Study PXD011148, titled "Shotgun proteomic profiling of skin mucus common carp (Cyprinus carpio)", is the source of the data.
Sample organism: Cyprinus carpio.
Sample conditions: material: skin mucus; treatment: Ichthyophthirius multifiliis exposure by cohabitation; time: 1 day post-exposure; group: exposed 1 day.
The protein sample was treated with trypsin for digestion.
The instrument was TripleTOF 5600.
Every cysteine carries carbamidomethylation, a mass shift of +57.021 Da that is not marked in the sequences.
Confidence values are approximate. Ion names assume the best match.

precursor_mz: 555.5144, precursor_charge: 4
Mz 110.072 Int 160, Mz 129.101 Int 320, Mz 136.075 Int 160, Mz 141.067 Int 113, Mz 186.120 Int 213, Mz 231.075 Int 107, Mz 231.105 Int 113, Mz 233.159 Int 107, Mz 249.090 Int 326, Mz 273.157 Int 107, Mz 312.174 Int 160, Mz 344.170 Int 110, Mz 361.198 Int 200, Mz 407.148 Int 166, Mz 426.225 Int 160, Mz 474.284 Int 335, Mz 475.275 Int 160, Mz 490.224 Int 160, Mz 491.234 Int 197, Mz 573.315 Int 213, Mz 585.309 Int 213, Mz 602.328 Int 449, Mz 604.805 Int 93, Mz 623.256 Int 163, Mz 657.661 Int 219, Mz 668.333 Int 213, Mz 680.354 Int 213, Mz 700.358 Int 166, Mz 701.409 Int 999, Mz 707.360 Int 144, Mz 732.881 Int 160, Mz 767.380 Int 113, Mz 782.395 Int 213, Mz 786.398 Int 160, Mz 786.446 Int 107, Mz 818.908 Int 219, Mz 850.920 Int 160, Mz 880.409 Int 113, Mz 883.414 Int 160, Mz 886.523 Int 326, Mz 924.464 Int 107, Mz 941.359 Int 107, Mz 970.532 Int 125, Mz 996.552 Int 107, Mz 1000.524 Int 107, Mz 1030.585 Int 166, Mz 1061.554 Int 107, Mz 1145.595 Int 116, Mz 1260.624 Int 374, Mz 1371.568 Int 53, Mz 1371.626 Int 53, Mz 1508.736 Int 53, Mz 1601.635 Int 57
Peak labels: 110.072 -> immonium H | 249.090 -> b2 | 273.157 -> SGK internal | 344.170 -> y2-NH3 | 361.198 -> y2 | 474.284 -> y3 | 573.315 -> y10++ | 585.309 -> y4-NH3 | 657.661 -> y18+++ | 680.354 -> y12++ | 701.409 -> y5 | 782.395 -> y14++ | 818.908 -> y15-CH4SO++ | 850.920 -> y15++ | 886.523 -> y7 | 1030.585 -> y9 | 1145.595 -> y10 | 1260.624 -> y11
Ranking:
#1 TM[Oxidation]AAQHGM[Oxidation]VDDGSGKVQIWR - confident
PTMs: oxidation on M2 and oxidation on M8
Molecular formula: C92H147N29O31S2
Backbone bonds with an ion: 11 of 19
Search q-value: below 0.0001
Order taken from the database: T1-M2, A3-Q5, G7-M8, G12-S13, G14-K15, V16-Q17, W19-R20